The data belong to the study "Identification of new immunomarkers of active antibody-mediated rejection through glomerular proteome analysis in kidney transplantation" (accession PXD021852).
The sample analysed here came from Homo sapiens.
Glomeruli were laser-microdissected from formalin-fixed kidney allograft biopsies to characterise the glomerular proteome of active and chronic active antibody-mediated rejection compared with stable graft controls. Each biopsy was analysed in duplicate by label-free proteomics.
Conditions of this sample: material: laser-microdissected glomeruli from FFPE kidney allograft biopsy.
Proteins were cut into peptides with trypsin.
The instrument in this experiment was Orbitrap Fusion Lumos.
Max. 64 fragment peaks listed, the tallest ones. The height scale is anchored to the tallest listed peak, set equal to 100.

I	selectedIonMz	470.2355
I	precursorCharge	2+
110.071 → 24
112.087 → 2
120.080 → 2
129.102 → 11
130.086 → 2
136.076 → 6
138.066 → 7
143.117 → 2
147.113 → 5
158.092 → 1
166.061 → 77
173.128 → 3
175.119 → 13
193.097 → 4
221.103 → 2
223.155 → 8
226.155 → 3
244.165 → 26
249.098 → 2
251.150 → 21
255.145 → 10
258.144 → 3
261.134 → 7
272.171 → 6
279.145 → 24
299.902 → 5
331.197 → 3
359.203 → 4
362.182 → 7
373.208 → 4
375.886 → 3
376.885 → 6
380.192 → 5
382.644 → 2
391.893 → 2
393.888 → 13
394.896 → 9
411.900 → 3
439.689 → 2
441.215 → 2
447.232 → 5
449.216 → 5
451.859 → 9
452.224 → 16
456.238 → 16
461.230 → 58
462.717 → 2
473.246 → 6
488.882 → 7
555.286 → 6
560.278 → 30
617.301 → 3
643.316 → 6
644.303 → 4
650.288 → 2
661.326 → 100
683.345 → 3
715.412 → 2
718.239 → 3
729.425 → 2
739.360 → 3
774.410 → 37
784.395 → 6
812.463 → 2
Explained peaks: 110.07 -> imm H; 112.09 -> imm R-NH3; 138.07 -> a1; 158.09 -> y1-NH3; 166.06 -> b1; 175.12 -> y1; 251.15 -> a2; 255.15 -> y2-NH3; 261.13 -> b2-H2O; 272.17 -> y2; 279.15 -> b2; 359.20 -> y3; 362.18 -> b3-H2O; 380.19 -> b3; 449.22 -> b4-H2O; 461.23 -> parent-H2O++; 473.25 -> y4; 560.28 -> y5; 643.32 -> y6-H2O; 644.30 -> y6-NH3; 650.29 -> b6-H2O; 661.33 -> y6; 774.41 -> y7
Call: (fo)-HLTSNSPR
Match confidence: very likely, 90%
Calculated mass: 938.4570 Da; Mass error: -0.6 ppm; Intensity explained: 68%; Cleavages seen: 7 of 7; Source protein: Junction plakoglobin (JUP, P14923); Location: 360-367; Organism: Homo sapiens; Measured neutral mass: 938.456 Da; Stretches of unproven order: none